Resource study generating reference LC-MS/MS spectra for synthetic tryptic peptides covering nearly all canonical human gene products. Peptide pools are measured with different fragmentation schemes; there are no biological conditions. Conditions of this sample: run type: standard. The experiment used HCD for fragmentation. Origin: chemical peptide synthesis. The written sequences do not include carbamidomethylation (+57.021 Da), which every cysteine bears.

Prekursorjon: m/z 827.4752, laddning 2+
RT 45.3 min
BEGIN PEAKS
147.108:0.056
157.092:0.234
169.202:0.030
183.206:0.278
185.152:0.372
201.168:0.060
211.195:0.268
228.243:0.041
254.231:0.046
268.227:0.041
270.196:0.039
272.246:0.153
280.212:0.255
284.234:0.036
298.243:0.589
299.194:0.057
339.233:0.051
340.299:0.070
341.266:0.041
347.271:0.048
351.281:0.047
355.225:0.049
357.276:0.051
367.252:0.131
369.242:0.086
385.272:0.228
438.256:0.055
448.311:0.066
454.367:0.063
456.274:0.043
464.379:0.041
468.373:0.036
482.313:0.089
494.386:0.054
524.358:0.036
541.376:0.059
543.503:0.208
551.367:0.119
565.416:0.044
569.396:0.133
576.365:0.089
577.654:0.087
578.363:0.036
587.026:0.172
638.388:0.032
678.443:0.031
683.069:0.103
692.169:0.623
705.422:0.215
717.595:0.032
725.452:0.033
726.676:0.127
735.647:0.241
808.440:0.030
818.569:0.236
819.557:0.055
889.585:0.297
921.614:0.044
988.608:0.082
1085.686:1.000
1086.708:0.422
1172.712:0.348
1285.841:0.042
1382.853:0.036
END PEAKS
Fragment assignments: -
Possible identities:
1. ALSPLSPVAIEQTSLK | 0.60